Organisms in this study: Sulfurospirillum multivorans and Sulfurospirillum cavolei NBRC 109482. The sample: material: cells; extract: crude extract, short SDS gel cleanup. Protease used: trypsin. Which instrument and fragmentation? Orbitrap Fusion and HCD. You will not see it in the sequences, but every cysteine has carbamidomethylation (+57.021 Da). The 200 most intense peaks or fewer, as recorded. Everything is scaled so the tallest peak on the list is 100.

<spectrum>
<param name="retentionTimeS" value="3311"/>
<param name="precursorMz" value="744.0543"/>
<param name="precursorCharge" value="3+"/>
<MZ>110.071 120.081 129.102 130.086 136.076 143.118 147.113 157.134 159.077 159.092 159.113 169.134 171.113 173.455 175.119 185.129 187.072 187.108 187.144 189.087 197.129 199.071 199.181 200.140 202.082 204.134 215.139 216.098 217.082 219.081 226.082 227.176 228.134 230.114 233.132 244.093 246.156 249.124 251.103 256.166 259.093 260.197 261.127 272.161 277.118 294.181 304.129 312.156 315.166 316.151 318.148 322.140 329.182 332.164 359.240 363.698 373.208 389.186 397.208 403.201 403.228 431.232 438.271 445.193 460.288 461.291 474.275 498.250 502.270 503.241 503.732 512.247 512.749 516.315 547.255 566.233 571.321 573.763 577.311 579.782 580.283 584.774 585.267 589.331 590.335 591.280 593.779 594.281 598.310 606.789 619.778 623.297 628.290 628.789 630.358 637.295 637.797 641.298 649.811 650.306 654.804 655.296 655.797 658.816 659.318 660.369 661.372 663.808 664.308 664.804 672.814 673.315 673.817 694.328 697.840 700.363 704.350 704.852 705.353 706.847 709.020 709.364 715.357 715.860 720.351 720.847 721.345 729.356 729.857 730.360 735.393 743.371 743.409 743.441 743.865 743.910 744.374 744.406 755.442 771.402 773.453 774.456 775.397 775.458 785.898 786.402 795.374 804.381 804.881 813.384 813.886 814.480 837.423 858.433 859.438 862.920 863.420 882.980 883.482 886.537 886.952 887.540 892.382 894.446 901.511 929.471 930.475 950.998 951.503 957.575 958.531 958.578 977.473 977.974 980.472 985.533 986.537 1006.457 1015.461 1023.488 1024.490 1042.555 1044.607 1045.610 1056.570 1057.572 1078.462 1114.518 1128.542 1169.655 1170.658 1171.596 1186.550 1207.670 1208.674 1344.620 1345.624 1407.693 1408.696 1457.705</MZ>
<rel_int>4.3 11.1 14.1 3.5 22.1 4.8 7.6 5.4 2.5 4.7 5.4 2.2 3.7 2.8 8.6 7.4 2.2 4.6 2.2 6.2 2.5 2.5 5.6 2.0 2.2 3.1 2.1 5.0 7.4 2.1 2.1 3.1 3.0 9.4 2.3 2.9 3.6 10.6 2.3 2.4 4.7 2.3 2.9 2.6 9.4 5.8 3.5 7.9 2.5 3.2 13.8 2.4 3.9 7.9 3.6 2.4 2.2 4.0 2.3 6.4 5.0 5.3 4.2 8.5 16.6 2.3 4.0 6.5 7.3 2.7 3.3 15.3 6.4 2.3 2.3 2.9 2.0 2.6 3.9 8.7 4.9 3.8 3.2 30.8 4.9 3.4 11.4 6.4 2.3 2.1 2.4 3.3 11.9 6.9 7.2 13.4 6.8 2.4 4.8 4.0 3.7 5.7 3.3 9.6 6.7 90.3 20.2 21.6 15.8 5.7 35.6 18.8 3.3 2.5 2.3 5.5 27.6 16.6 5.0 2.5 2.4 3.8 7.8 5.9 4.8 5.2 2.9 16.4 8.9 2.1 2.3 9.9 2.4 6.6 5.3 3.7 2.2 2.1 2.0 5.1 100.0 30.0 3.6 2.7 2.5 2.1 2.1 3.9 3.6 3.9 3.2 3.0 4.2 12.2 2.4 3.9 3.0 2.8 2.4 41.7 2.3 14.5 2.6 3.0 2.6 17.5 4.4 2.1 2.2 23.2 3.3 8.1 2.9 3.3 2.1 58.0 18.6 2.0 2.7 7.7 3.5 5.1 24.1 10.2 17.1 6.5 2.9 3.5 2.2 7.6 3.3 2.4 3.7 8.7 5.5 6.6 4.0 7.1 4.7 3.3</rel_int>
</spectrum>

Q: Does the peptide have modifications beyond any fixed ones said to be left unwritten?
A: No reportable modification.

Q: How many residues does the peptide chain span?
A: A total of 20 residues.

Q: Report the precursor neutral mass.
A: 2229.141 Da; that is (m/z − 1.00728) times 3.

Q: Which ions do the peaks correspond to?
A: 175.119 is y1 +R, 246.156 is y2 +A, 359.240 is y3 +I, 460.288 is y4 +T, 589.331 is y5 +E, 660.369 is y6 +A, 773.453 is y7 +I, 886.537 is y8 +I, 957.575 is y9 +A, 1044.607 is y10 +S, 1207.670 is y11 +Y, 886.952 is y16++, 950.998 is y17++ +K, 217.082 is b2 +DT, 709.364 is b6, 837.423 is b7 +Q, 894.446 is b8 +G, 1023.488 is b9 +E, 512.247 is b9++, 1186.550 is b10 +Y, 593.779 is b10++, 637.295 is b11++ +S, 1344.620 is b12 +A, 672.814 is b12++, 1457.705 is b13 +I, 729.356 is b13++, 785.898 is b14++ +I, 571.321 is y5-H2O, 755.442 is y7-H2O, 199.071 is b2-H2O, 312.156 is b3-H2O, 577.311 is b5-H2O, 1006.457 is b9-NH3, 503.241 is b9-H2O++, 503.732 is b9-NH3++, 584.774 is b10-H2O++, 585.267 is b10-NH3++, 628.290 is b11-H2O++, 663.808 is b12-H2O++, 720.351 is b13-H2O++, 720.847 is b13-NH3++, 189.087 is a2, 157.134 is int AI-CO, 159.077 is int SA, 185.129 is int AI, 187.072 is int GE, 187.144 is int TI-CO, 197.129 is int TI-H2O, 199.181 is int II-CO, 215.139 is int TI, 227.176 is int II, 251.103 is int YS, 272.161 is int SAI, 304.129 is int YSA-H2O, 322.140 is int YSA, 110.071 is Imm-H, 136.076 is Imm-Y, 461.291 is y4 iso1, 512.749 is b9++ iso1, 590.335 is y5 iso1, 594.281 is b10++ iso1, 628.789 is b11-H2O++ iso1, 637.797 is b11++ iso1, 661.372 is y6 iso1, 664.308 is b12-H2O++ iso1, 673.315 is b12++ iso1, 673.817 is b12++ iso2, 721.345 is b13-NH3++ iso1, 729.857 is b13++ iso1, 730.360 is b13++ iso2, 774.456 is y7 iso1, 775.458 is y7 iso2, 786.402 is b14++ iso1, 887.540 is y8 iso1, 951.503 is y17++ iso1, 958.578 is y9 iso1, 1024.490 is b9 iso1, 1045.610 is y10 iso1, 1208.674 is y11 iso1, 1345.624 is b12 iso1

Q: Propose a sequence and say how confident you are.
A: DTIKHNQGEYSAIIAETIAR (confident, 99%)

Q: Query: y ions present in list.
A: y1, y2, y3, y4, y5, y6, y7, y8, y9, y10, y11, y16 and y17.

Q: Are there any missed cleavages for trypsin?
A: 1 skipped, after K4.

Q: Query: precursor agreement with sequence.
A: Error in ppm: +0.9 (calculated m/z 744.0536).